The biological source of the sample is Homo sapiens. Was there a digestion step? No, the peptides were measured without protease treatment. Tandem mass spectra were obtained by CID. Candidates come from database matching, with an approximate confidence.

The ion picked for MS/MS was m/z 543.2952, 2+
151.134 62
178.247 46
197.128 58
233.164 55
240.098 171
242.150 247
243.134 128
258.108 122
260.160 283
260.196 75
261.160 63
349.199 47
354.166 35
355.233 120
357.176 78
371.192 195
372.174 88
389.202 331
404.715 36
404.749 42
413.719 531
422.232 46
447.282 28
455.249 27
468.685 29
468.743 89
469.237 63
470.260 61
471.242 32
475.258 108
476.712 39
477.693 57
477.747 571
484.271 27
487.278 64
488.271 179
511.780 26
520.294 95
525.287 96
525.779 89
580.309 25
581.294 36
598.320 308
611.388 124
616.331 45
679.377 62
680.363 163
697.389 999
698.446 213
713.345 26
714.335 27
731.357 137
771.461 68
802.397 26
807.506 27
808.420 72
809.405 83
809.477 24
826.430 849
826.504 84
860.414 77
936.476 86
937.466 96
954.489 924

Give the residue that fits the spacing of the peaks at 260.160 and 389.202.
Here the gap is 129.042, a match for glutamate (E) with its residue mass of 129.043.

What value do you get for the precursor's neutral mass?
1084.576 Da, the result of (m/z minus 1.00728) times 2.

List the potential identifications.
QLLDQVEQI (secure)

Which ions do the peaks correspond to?
y(2)	260.160
y(3)	389.202
y(4)	488.271
y(5)	616.331
y(6)	731.357
b(2)	242.150
b(3)	355.233
b(4)	470.260
b(5)	598.320
b(6)	697.389
b(7)	826.430
b(8)	954.489
y(2)-NH3	243.134
y(3)-H2O	371.192
y(3)-NH3	372.174
y(4)-NH3	471.242
y(6)-H2O	713.345
y(6)-NH3	714.335
b(5)-H2O	580.309
b(5)-NH3	581.294
b(6)-H2O	679.377
b(6)-NH3	680.363
b(7)-H2O	808.420
b(7)-NH3	809.405
b(8)-H2O	936.476
b(8)-NH3	937.466
EQ-H2O internal	240.098
EQ internal	258.108
LDQ internal	357.176

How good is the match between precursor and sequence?
Referenced to the computed m/z of 543.2955, the error is -0.5 ppm.